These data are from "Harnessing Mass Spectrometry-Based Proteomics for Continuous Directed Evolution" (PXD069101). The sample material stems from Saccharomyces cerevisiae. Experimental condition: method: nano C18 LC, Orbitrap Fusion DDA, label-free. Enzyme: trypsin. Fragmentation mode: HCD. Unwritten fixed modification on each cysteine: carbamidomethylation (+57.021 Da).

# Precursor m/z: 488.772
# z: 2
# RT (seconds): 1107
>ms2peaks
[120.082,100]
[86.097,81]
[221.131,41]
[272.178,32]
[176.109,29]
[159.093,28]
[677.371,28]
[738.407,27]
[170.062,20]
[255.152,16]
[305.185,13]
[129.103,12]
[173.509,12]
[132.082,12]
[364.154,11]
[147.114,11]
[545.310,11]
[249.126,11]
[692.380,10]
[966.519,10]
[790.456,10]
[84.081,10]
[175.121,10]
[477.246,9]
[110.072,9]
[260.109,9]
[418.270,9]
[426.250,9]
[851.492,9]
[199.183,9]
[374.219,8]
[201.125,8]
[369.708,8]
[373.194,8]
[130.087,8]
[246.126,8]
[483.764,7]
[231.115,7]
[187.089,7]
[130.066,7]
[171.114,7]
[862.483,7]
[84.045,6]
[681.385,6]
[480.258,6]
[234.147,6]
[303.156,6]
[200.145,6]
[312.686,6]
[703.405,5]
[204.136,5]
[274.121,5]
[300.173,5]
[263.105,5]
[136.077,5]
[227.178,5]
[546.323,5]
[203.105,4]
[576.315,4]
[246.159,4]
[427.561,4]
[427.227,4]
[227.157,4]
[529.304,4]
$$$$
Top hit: WIMQIASK
Est. probability: 99%
Alternative assignments: n/a
Modifications: none
Molecular formula: C45H73N11O11S
Calculated monoisotopic mass: 975.5212 Da
Cleavages seen: 6 of 7
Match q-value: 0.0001
Protein match: Aromatic amino acid aminotransferase 2 (ARO9, P38840)
Position in protein: 386-393
Neutral mass: 975.529 Da
Residues the ladder does not order: M3-Q4
Explained peaks: 84.045 -> imm. Q-NH3 | 84.081 -> imm. K-NH3 | 86.097 -> imm. L/I | 129.103 -> y(1)-H2O | 130.087 -> y(1)-NH3 | 147.114 -> y(1) | 159.093 -> imm. W | 201.125 -> y(4)-NH3 2+ | 234.147 -> y(2) | 272.178 -> a(2) | 300.173 -> b(2) | 305.185 -> y(3) | 373.194 -> int. IMQ | 418.270 -> y(4) | 480.258 -> prec-NH3 2+ | 529.304 -> y(5)-NH3 | 677.371 -> y(6) | 790.456 -> y(7)